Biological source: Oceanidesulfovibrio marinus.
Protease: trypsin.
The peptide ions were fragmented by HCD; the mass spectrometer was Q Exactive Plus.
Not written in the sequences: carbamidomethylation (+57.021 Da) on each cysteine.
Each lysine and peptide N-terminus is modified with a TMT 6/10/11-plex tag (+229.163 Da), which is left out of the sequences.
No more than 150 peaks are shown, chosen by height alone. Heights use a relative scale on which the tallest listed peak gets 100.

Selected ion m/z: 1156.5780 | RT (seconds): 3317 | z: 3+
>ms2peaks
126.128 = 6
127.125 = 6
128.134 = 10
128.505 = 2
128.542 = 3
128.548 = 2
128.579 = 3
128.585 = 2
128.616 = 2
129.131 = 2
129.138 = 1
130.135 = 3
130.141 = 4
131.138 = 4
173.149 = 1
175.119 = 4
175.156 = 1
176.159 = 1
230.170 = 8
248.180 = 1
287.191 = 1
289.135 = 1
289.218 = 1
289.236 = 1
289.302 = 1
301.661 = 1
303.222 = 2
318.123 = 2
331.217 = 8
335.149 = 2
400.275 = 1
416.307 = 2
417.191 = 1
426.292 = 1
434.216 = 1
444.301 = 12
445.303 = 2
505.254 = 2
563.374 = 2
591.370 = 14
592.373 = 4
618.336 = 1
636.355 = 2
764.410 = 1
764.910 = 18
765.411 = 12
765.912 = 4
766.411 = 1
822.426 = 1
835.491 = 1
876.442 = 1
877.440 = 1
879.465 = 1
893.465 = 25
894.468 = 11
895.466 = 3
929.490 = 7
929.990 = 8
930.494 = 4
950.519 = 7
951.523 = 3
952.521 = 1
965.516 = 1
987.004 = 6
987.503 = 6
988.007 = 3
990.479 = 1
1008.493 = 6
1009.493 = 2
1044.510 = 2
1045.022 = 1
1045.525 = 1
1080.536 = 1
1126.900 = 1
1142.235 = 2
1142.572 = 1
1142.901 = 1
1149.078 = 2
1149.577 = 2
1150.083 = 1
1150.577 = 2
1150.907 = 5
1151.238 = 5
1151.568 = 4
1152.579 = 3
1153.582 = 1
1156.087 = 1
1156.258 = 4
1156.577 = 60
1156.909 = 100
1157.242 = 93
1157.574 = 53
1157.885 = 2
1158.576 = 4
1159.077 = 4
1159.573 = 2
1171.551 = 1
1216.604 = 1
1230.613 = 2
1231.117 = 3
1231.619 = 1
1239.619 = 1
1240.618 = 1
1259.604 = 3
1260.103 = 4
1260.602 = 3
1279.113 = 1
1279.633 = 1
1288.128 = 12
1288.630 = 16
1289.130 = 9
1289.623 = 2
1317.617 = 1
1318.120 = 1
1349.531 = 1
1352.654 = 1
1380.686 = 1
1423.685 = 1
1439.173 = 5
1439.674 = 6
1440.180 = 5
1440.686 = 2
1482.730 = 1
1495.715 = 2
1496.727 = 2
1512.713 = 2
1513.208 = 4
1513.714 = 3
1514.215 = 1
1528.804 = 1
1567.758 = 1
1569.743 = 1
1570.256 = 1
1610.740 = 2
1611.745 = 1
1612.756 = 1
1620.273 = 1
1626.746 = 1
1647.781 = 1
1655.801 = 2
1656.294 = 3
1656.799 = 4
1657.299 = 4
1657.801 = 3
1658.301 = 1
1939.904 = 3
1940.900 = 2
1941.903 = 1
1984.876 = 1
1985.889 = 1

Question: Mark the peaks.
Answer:
| m/z | ion |
|---|---|
| 175.119 | y1 |
| 335.149 | y2 |
| 434.216 | y3 |
| 505.254 | y4 |
| 618.336 | y5 |
| 893.465 | y7 |
| 1008.493 | y8 |
| 1171.551 | y9 |
| 1528.804 | y10 |
| 764.910 | y10 2+ |
| 822.426 | y11 2+ |
| 929.490 | y13 2+ |
| 987.004 | y14 2+ |
| 1044.510 | y15 2+ |
| 1259.604 | y19 2+ |
| 1439.173 | y22 2+ |
| 1512.713 | y23 2+ |
| 331.217 | b1 |
| 444.301 | b2 |
| 591.370 | b3 |
| 835.491 | b5 |
| 950.519 | b6 |
| 1380.686 | b10 |
| 1495.715 | b11 |
| 1610.740 | b12 |
| 1939.904 | b15 |
| 1149.078 | b16 2+ |
| 1230.613 | b17 2+ |
| 1288.128 | b18 2+ |
| 318.123 | y2-NH3 |
| 417.191 | y3-NH3 |
| 876.442 | y7-NH3 |
| 426.292 | b2-H2O |
| 1279.113 | b18-H2O 2+ |
| 303.222 | a1 |
| 416.307 | a2 |
| 563.374 | a3 |
| 1150.577 | precursor-H2O 3+ |
| 1156.577 | precursor 3+ |
| 636.355 | int DKY |
| 764.410 | int KYN(+0.98)Q |
| 230.170 | intact tag |
| 126.128 | reporter |
| 127.125 | reporter |
| 128.134 | reporter |
| 129.131 | reporter |
| 129.138 | reporter |
| 130.135 | reporter |
| 130.141 | reporter |
| 131.138 | reporter |
| 445.303 | b2 M+1 |
| 592.373 | b3 M+1 |
| 765.411 | y10 2+ M+1 |
| 765.912 | y10 2+ M+2 |
| 766.411 | y10 2+ M+3 |
| 877.440 | y7-NH3 M+1 |
| 894.468 | y7 M+1 |
| 895.466 | y7 M+2 |
| 929.990 | y13 2+ M+1 |
| 930.494 | y13 2+ M+2 |
| 951.523 | b6 M+1 |
| 952.521 | b6 M+2 |
| 987.503 | y14 2+ M+1 |
| 988.007 | y14 2+ M+2 |
| 1009.493 | y8 M+1 |
| 1149.577 | b16 2+ M+1 |
| 1150.083 | b16 2+ M+2 |
| 1150.907 | precursor-H2O 3+ M+1 |
| 1151.238 | precursor-H2O 3+ M+2 |
| 1151.568 | precursor-H2O 3+ M+3 |
| 1156.909 | precursor 3+ M+1 |
| 1157.242 | precursor 3+ M+2 |
| 1157.574 | precursor 3+ M+3 |
| 1231.117 | b17 2+ M+1 |
| 1231.619 | b17 2+ M+2 |
| 1260.103 | y19 2+ M+1 |
| 1260.602 | y19 2+ M+2 |
| 1288.630 | b18 2+ M+1 |
| 1289.130 | b18 2+ M+2 |
| 1289.623 | b18 2+ M+3 |
| 1439.674 | y22 2+ M+1 |
| 1440.180 | y22 2+ M+2 |
| 1440.686 | y22 2+ M+3 |
| 1496.727 | b11 M+1 |
| 1513.208 | y23 2+ M+1 |
| 1513.714 | y23 2+ M+2 |
| 1514.215 | y23 2+ M+3 |
| 1611.745 | b12 M+1 |
| 1612.756 | b12 M+2 |
| 1940.900 | b15 M+1 |
| 1941.903 | b15 M+2 |

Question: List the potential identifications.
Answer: TIFPFDSDVEDDTIDKYN(+0.98)QFLAVCR
Match confidence: 99%